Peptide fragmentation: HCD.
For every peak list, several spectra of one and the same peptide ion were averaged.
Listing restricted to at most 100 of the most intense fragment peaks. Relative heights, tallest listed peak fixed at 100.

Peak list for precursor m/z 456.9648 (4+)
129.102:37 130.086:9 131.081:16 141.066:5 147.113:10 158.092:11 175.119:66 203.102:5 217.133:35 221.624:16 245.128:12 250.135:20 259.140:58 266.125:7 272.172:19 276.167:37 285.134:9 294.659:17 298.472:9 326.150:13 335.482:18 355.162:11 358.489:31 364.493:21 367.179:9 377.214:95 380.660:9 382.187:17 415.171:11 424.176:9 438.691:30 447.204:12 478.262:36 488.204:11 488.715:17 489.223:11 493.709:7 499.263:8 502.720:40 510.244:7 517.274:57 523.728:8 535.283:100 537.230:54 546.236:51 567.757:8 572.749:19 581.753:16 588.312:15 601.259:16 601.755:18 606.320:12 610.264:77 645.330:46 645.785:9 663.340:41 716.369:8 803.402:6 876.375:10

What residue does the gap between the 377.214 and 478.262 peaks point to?
A residue mass of 101.048, that of threonine (T), matches the observed gap of 101.048.

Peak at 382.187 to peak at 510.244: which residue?
Difference 128.057, in line with glutamine (Q) (residue mass 128.059).

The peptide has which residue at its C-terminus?
That is arginine (R).

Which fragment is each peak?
[(175.12, "y_1"), (276.17, "y_2"), (377.21, "y_3"), (478.26, "y_4"), (535.28, "y_5"), (606.32, "y_6"), (663.34, "y_7"), (245.13, "b_2"), (382.19, "b_3"), (510.24, "b_4"), (876.38, "b_8"), (438.69, "b_8^2"), (502.72, "b_9^2"), (335.48, "b_9^3"), (546.24, "b_10^2"), (364.49, "b_10^3"), (581.75, "b_11^2"), (610.26, "b_12^2"), (645.79, "b_13^2"), (158.09, "y_1-17"), (259.14, "y_2-17"), (517.27, "y_5-18"), (588.31, "y_6-18"), (294.66, "y_6-18^2"), (645.33, "y_7-18"), (716.37, "y_8-18"), (803.40, "y_9-18"), (537.23, "b_10-18^2"), (572.75, "b_11-18^2"), (601.76, "b_12-17^2"), (217.13, "a_2"), (203.10, "int(TT)"), (266.13, "int(HQ)"), (285.13, "int(FH)")]

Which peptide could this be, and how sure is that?
1) PFHQGGHDQSAGAGTTTR, probability 99%

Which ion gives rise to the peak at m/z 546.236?
The peak at m/z 546.236 comes from b_10^2, that is, the first 10 residues (PFHQGGHDQS), charge 2+.